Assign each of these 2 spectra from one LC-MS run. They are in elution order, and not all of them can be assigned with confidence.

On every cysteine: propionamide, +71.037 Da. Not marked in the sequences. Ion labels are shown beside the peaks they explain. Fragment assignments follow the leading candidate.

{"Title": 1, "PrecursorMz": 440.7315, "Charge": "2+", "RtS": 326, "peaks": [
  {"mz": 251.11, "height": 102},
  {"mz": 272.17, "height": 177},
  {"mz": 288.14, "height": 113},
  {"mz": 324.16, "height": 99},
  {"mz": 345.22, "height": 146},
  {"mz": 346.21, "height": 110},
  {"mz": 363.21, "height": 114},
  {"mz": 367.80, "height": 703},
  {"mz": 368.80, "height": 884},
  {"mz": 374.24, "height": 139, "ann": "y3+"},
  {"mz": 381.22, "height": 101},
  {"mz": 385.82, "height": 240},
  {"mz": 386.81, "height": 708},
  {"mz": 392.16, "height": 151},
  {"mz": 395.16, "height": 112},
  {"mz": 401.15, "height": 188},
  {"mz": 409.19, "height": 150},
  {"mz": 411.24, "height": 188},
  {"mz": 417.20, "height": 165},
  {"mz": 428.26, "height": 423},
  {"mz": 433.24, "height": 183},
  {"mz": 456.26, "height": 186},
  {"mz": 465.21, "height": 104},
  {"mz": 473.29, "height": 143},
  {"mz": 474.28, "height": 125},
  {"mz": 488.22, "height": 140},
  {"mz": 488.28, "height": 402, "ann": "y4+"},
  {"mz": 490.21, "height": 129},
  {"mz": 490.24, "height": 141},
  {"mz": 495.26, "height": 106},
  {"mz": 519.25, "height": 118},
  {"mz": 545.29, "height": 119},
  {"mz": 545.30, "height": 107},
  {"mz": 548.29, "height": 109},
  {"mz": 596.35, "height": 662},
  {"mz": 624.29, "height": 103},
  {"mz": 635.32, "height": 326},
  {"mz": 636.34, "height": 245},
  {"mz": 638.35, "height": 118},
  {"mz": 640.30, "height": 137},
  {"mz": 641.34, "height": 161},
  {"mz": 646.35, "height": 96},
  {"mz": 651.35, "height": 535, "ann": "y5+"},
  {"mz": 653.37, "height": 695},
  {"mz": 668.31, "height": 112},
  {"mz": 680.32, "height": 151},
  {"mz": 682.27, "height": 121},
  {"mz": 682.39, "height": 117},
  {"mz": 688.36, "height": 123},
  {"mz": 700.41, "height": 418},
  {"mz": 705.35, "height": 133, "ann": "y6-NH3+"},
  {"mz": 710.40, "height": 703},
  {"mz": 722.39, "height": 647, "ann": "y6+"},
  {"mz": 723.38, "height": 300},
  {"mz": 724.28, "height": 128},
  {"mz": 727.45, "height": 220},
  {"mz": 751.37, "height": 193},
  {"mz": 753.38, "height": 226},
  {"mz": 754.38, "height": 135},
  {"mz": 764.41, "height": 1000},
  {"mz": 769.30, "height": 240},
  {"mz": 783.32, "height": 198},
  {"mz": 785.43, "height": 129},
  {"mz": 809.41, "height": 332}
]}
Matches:
  ASAYNNLK (highly likely)
Monoisotopic mass: 879.4450 Da

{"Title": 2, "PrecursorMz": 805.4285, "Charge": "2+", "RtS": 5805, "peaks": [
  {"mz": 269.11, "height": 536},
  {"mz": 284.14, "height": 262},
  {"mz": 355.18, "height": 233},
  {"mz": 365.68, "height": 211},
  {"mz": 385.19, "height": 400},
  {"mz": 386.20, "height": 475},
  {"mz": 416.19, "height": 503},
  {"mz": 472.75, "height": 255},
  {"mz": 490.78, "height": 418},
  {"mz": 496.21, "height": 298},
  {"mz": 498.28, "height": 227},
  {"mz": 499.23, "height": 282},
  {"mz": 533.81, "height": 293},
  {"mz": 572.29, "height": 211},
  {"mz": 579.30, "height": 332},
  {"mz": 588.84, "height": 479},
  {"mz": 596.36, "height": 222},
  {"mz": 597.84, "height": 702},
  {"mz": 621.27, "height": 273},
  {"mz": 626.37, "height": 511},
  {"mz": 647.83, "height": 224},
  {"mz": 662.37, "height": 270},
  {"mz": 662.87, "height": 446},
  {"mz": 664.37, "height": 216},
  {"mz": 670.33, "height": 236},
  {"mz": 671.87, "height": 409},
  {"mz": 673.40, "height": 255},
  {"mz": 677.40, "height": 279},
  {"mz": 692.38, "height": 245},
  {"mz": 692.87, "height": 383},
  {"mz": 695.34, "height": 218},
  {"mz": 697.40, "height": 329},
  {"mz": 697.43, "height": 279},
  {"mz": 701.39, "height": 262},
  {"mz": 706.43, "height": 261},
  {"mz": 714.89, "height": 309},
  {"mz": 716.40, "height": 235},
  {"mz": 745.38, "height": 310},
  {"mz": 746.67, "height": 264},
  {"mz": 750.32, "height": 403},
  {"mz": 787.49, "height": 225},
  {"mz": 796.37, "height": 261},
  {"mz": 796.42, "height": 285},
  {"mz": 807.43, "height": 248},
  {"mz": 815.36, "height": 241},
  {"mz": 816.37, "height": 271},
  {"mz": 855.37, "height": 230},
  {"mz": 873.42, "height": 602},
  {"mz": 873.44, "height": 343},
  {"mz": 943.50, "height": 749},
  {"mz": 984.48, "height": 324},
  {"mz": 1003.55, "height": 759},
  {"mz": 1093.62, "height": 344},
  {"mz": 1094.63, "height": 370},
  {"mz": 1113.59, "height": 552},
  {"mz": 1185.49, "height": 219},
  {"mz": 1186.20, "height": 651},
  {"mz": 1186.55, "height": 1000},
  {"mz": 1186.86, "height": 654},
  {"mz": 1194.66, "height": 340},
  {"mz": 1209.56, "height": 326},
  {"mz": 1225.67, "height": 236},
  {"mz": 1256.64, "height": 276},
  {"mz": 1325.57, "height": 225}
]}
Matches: no reliable match

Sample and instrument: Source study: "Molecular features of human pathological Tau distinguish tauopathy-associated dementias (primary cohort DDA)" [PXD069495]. Taxonomy: Homo sapiens. Sample details: material: cerebral cortex; clinical group: chronic traumatic encephalopathy; extract: sarkosyl-insoluble fraction. Peptides were produced with trypsin as the protease. Tandem mass spectra were obtained on timsTOF Pro.